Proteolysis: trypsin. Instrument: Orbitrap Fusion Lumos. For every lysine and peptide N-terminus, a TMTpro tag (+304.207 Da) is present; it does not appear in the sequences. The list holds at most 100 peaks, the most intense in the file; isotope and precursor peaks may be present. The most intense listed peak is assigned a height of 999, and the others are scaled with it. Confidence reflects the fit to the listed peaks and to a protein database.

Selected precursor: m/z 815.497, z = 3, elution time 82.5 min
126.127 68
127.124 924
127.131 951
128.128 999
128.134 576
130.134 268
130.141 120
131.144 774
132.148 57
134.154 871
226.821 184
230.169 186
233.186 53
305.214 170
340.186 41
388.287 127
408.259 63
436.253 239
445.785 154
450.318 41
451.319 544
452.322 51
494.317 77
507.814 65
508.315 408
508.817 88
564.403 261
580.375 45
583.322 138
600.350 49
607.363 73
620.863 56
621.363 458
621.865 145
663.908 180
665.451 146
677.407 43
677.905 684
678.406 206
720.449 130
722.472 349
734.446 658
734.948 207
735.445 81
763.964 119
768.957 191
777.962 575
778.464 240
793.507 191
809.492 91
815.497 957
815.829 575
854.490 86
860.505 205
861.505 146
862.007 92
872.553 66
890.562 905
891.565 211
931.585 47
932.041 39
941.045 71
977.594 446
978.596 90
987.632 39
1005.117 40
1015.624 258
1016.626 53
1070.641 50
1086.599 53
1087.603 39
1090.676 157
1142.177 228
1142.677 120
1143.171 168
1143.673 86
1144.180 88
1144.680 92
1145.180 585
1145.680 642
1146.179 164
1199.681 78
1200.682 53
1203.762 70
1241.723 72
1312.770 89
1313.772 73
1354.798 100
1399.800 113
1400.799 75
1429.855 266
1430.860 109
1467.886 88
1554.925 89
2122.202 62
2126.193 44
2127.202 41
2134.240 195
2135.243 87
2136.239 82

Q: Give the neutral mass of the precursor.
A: 2443.469 Da, i.e. (m/z − 1.00728) × 3.

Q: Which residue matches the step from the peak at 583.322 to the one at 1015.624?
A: That is a gap of 432.302, so it matches lysine (K) with a TMTpro tag (residue mass 432.302).

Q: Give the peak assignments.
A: reporter at 126.127, reporter at 127.124, reporter at 127.131, reporter at 128.128, reporter at 128.134, reporter at 130.134, reporter at 130.141, reporter at 131.144, reporter at 132.148, reporter at 134.154, whole tag at 305.214, internal PEL at 340.186, a1 at 408.259, b1 at 436.253, y6 2+ at 445.785, y1 at 451.319, y1 iso1 at 452.322, b3 2+ at 508.315, b3 2+ iso1 at 508.817, y2 at 564.403, internal FK at 580.375, b2 at 583.322, b5 2+ at 621.363, b5 2+ iso1 at 621.865, y3 at 665.451, b6 2+ at 677.905, b6 2+ iso1 at 678.406, y4 at 722.472, b7 2+ at 734.446, b7 2+ iso1 at 734.948, b7 2+ iso2 at 735.445, b8-H2O 2+ at 768.957, b8 2+ at 777.962, b8 2+ iso1 at 778.464, y5 at 793.507, precursor-H2O 3+ at 809.492, precursor 3+ at 815.497, precursor 3+ iso1 at 815.829, y6-H2O at 872.553, y6 at 890.562, y6 iso1 at 891.565, y12 2+ at 931.585, b12-H2O 2+ at 932.041, b12 2+ at 941.045, y7 at 977.594, y7 iso1 at 978.596, a3 at 987.632, y13 2+ at 1005.117, b3 at 1015.624, b3 iso1 at 1016.626, y8 at 1090.676, y9 at 1203.762, b5 at 1241.723, b6 at 1354.798, y11 at 1429.855, y11 iso1 at 1430.860, b7 at 1467.886, b8 at 1554.925

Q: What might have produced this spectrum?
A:
#1 MFKPELLSPAGTLK (99%)

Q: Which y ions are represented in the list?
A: y1, y2, y3, y4, y5, y6, y7, y8, y9, y11, y12 and y13.

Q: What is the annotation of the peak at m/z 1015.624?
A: m/z 1015.624 is labelled b3, which refers to the first 3 residues (MFK), charge 1+.

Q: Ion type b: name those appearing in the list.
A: b1, b2, b3, b5, b6, b7, b8 and b12.